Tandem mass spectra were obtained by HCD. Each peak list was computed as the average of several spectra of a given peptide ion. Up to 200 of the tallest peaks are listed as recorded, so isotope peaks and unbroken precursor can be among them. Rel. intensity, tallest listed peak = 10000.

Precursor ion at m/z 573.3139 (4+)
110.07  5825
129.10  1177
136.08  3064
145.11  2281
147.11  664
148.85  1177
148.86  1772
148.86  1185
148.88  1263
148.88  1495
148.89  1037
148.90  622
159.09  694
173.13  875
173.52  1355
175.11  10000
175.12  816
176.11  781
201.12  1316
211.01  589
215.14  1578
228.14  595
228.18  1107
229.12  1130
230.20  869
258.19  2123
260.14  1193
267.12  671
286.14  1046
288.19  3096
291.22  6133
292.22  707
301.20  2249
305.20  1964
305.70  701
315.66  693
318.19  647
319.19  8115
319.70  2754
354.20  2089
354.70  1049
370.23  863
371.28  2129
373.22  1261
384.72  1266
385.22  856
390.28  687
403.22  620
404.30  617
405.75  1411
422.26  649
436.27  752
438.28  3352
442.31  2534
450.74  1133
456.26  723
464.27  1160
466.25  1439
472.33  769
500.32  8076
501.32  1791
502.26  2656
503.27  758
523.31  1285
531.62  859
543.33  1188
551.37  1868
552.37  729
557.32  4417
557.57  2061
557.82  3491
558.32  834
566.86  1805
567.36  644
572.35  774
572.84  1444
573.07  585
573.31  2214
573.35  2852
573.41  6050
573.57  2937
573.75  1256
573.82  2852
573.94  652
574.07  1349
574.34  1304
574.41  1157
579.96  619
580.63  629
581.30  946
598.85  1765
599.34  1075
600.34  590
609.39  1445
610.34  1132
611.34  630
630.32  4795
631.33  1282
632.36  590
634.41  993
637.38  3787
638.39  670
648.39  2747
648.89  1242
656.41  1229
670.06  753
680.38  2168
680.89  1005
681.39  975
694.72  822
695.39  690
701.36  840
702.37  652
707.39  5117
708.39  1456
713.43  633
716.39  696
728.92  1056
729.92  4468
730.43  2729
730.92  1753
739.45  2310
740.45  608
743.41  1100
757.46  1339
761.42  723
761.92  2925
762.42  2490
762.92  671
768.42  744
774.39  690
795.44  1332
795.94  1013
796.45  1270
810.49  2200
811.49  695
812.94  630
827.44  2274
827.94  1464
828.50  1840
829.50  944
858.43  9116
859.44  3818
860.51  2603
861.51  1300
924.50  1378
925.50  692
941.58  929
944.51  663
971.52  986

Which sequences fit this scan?
- (itraq4)-ILEHMYYK(itraq4)PEM(ox)LFK(itraq4): 0.99

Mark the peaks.
110.07 imm(H) | 136.08 imm(Y) | 145.11 cleaved tag | 230.20 a1 | 258.19 b1 | 291.22 y1 | 292.22 y1 iso1 | 319.19 b4++ | 319.70 b4++ iso1 | 371.28 b2 | 384.72 b5++ | 385.22 b5++ iso1 | 438.28 y2 | 456.26 b8+++ | 466.25 b6++ | 472.33 a3 | 500.32 b3 | 501.32 b3 iso1 | 531.62 b10+++ | 551.37 y3 | 552.37 y3 iso1 | 557.32 p-CH4SO++++ | 557.57 p-CH4SO++++ iso1 | 557.82 p-CH4SO++++ iso2 | 566.86 y7-CH4SO++ | 567.36 y7-CH4SO++ iso1 | 573.31 p++++ | 573.57 p++++ iso1 | 573.82 p++++ iso2 | 574.07 p++++ iso3 | 580.63 b11+++ | 598.85 y7++ | 599.34 internal YYK(itraq4) | 600.34 internal YYK(itraq4) iso1 | 609.39 a4 | 634.41 y4-CH4SO | 637.38 b4 | 638.39 b4 iso1 | 648.39 y8-CH4SO++ | 648.89 y8-CH4SO++ iso1 | 680.38 y8++ | 680.89 y8++ iso1 | 681.39 y8++ iso2 | 729.92 y9-CH4SO++ | 730.43 y9-CH4SO++ iso1 | 730.92 y9-CH4SO++ iso2 | 761.92 y9++ | 762.42 y9++ iso1 | 762.92 y9++ iso2 | 768.42 b5 | 860.51 y6-CH4SO | 861.51 y6-CH4SO iso1 | 924.50 y6 | 925.50 y6 iso1

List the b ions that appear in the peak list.
b1, b2, b3, b4, b5, b6, b8, b10 and b11.

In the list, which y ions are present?
y1, y2, y3, y6, y7, y8 and y9.

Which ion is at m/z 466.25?
It is b6++ at m/z 466.25: the first 6 residues (ILEHMY), charge 2+.